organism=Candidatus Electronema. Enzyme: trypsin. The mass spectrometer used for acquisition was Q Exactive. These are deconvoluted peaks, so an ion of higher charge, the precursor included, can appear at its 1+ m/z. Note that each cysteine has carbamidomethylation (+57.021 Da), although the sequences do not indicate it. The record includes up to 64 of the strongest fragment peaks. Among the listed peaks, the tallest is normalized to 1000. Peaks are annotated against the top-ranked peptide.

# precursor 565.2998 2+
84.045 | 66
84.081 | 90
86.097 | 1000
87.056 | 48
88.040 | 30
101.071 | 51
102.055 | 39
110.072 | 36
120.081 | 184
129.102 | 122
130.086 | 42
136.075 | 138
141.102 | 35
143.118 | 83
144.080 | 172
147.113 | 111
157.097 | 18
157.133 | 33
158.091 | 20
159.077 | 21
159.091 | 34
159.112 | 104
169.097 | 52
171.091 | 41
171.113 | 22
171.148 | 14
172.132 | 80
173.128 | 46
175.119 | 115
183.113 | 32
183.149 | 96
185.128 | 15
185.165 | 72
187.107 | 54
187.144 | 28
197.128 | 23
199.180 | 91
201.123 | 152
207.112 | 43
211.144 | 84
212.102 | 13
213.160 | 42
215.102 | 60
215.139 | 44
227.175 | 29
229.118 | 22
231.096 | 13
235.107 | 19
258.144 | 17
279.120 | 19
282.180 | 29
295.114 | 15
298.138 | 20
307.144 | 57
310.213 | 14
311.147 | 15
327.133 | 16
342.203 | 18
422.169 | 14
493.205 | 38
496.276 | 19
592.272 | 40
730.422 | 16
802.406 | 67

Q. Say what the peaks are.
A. 84.081 imm. K-NH3; 86.097 imm. L/I; 88.040 imm. D; 129.102 y1-H2O; 130.086 y1-NH3; 147.113 y1; 187.107 a2; 215.102 b2; 307.144 y2; 310.213 internal-PLV; 422.169 y3; 493.205 y4; 496.276 internal-PLVAD; 592.272 y5; 802.406 y7

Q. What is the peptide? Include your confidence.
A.
1) VDIPLVADCK (0.99)

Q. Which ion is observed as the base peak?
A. m/z: 86.097 | Ion: imm. L/I | Description: the immonium ion of leucine or isoleucine

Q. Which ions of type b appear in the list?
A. b2.